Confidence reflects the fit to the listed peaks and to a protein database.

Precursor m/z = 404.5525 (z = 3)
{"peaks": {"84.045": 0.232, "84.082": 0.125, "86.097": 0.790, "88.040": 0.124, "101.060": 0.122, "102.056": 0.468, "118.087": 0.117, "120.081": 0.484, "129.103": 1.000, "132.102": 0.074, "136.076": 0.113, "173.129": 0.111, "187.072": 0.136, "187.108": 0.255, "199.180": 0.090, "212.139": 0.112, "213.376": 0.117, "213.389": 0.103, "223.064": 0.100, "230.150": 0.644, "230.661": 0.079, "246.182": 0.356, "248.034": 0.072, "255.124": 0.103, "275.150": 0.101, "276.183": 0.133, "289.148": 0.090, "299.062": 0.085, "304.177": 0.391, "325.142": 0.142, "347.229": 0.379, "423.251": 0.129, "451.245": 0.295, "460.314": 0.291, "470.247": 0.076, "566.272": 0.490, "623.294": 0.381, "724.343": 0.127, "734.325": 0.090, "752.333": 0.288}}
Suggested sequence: RFFDGELTKV
ID confidence: 0.99
Next best: none
Chemical formula: C56H86N14O16
Precursor mass error: +0.9 ppm
Explained intensity: 71%
Cleavages seen: 8 of 9
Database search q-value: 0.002
Protein: Glucosamine-6-phosphate deaminase 1 (GNPDA1, P46926)
Location: 172-181
Taxon: Homo sapiens
Explained peaks: 86.097 L/I immonium, 230.150 int. TK, 566.272 b4, 120.081 F immonium, 102.056 E immonium, 304.177 b2, 623.294 b5, 347.229 y3, 246.182 y2, 451.245 b3, 460.314 y4, 752.333 b6, 84.045 E-H2O immonium, 187.072 int. GE, 276.183 a2, 423.251 a3, 724.343 a6, 84.082 K-NH3 immonium, 88.040 D immonium, 118.087 y1, 212.139 int. TK-H2O, 734.325 b6-H2O, 230.661 y4^2

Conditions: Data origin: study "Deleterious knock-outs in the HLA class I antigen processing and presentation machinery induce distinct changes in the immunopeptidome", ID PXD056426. Species: Homo sapiens. Prep note: protease digestion skipped. MS2 spectra: HCD, acquired on Q Exactive HF.